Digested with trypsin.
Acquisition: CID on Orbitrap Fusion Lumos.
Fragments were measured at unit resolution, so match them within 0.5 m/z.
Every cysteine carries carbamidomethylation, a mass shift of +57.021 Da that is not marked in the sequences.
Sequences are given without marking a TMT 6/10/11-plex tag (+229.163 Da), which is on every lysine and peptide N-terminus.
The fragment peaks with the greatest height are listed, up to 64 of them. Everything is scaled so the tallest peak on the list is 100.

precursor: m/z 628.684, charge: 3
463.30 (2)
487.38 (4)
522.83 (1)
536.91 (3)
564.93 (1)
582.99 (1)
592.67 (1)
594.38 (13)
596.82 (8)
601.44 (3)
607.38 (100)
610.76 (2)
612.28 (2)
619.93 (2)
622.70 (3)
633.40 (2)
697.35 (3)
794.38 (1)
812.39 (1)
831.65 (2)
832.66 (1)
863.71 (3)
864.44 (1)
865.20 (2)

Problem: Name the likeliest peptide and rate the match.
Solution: QKEEVDSM[+15.9949]SK
P(correct): 99%

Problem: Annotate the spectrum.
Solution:
m/z 463.30: y2
m/z 487.38: b4^2
m/z 536.91: b5^2
m/z 594.38: b6^2
m/z 697.35: y4
m/z 812.39: y5

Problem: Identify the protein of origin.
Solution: PHD finger protein 3 (PHF3, Q92576), residues 1094 to 1103.

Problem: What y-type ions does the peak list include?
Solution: y2, y4 and y5.

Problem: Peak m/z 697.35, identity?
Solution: Ion: y4. m/z: 697.35. Corresponds to the last 4 residues (SMSK), charge 1+.